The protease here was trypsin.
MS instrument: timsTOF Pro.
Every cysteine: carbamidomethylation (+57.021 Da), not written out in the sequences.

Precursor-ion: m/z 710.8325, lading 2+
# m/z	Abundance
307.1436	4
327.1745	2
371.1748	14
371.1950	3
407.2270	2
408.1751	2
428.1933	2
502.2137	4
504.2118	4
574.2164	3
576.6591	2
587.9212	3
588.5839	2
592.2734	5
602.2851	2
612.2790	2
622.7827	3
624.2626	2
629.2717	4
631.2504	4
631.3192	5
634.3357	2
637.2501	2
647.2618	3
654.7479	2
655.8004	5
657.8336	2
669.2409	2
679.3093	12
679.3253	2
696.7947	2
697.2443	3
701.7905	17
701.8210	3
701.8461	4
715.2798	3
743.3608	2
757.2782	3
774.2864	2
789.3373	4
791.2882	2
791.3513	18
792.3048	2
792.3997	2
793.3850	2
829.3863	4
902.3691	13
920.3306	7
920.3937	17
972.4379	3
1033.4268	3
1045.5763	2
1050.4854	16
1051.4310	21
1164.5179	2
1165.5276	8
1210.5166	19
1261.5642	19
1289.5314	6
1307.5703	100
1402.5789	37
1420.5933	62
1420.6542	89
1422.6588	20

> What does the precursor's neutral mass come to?
Computed: 1419.650 Da. Method: (m/z − 1.00728) × 2.

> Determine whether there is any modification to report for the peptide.
No, nothing to report.

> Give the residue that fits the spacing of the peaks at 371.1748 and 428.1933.
Between the peaks lies a gap of 57.0185, matching glycine (G), for which the residue mass is 57.0215.

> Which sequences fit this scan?
IPCGGSGISADVCK
How sure: 99%

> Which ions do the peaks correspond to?
1307.5703,y(13)
1420.6542,precursor
1210.5166,y(12)
1050.4854,y(11)
371.1748,b(3)
679.3093,y(6)
592.2734,y(5)
629.2717,b(7)
307.1436,y(2)
829.3863,b(9)
504.2118,y(4)-NH3
701.8210,precursor-H2O 2+
792.3997,y(7)
428.1933,b(4)
Another precursor seems to contribute: CPLMECEFAHK/2 at m/z 711.30, with b(4) 502.2137, y(5) 631.3192, b(6) 791.2882, y(6) 791.3513, b(7) 920.3306, y(7) 920.3937, y(8) 1051.4310, y(9) 1164.5179, y(10) 1261.5642